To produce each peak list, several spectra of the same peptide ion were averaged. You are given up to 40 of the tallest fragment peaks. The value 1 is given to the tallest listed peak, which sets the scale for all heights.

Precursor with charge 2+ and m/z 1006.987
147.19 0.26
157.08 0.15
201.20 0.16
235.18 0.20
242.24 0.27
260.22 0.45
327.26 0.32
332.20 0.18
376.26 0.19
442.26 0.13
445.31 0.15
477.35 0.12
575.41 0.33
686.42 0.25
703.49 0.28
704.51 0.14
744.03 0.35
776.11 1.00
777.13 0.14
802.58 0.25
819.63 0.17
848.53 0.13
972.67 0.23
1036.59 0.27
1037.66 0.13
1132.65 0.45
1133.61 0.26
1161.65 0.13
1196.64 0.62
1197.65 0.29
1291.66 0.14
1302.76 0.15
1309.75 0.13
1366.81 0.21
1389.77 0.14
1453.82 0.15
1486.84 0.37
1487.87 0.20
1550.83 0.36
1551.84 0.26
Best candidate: LDFSPSGIC(+57.02)SM(+15.99)VQVTDLK [99%]
Molecular formula: C86H141N21O30S2
Residues whose order the peaks leave open: L1-F3, S10-M11, V14-D16
Marked peaks: 147.19 -> y_1, 201.20 -> a_2, 242.24 -> y_2-H2O, 260.22 -> y_2, 376.26 -> b_3, 445.31 -> b_4-H2O, 575.41 -> y_5, 686.42 -> b_7-H2O or y_6-NH3, 703.49 -> y_6, 776.11 -> y_14 2+, 802.58 -> y_7, 819.63 -> y_15 2+, 1036.59 -> y_9, 1037.66 -> y_9 iso1, 1196.64 -> y_10, 1197.65 -> y_10 iso1, 1291.66 -> y_11-H2O, 1309.75 -> y_11, 1366.81 -> y_12, 1453.82 -> y_13, 1550.83 -> y_14, 1551.84 -> y_14 iso1

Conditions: The sample under study is from Zea mays. Fragmentation technique: HCD. Fragment masses are of low resolution, good to about 0.5 m/z.